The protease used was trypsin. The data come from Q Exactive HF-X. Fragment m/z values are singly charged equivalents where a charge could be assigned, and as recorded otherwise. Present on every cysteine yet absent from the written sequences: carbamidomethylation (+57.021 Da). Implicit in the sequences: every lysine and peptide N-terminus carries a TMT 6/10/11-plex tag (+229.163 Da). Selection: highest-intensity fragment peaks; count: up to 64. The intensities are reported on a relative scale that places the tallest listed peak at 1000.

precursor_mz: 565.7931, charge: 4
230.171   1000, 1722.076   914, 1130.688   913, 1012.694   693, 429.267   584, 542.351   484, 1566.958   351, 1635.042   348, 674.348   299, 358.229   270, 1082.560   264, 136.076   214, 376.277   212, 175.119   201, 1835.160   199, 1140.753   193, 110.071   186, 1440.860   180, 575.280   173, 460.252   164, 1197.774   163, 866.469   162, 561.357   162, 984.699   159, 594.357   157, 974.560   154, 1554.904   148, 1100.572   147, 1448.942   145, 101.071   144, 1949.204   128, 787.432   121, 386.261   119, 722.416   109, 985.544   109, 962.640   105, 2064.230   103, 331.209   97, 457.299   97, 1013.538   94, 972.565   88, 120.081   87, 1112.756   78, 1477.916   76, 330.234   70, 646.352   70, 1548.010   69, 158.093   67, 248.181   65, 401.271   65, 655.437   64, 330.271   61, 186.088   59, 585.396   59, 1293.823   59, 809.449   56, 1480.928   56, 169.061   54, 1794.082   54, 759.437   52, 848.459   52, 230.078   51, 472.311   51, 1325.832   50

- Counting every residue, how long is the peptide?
  Residues: 19.

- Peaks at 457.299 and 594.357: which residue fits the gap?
  The residue matching the gap of 137.058 is histidine (H), residue mass 137.059.

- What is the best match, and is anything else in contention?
  NLHQSGFSLSGTQVDEGVR (prob. 99%)

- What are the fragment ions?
  101.071 (immonium Q); 110.071 (immonium H); 120.081 (immonium F); 158.093 (y1-17); 175.119 (y1); 230.171 (intact tag); 331.209 (y3); 457.299 (b2); 460.252 (y4); 575.280 (y5); 594.357 (b3); 674.348 (y6); 722.416 (b4); 809.449 (b5); 848.459 (b6-18); 866.469 (b6); 985.544 (a7); 1013.538 (b7); 1082.560 (b8-18); 1100.572 (b8)

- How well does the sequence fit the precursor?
  The calculated m/z comes out at 565.7934, for an error of -0.6 ppm.

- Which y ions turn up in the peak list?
  y1, y3, y4, y5 and y6.